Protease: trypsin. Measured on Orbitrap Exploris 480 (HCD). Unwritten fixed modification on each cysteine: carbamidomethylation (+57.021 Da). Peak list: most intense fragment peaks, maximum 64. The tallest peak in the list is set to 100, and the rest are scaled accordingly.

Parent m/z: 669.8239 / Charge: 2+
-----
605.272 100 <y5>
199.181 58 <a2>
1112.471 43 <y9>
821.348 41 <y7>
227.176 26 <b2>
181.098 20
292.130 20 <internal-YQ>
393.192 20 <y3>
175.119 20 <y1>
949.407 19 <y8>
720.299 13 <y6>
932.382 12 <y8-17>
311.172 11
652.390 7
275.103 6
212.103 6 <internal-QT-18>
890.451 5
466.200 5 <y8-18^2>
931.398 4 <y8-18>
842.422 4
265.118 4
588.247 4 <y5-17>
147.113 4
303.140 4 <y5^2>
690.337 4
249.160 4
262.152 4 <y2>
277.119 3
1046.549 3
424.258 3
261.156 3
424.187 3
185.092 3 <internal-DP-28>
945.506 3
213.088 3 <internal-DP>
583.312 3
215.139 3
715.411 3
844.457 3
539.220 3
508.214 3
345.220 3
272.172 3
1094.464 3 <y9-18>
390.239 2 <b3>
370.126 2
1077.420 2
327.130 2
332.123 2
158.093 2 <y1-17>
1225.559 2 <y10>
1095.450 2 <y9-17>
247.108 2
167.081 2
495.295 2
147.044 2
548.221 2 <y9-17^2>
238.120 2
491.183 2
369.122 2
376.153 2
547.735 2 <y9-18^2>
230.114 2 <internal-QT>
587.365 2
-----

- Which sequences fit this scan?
  LIYQTDPDMSR 99%

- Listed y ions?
  y1, y2, y3, y5, y6, y7, y8, y9 and y10.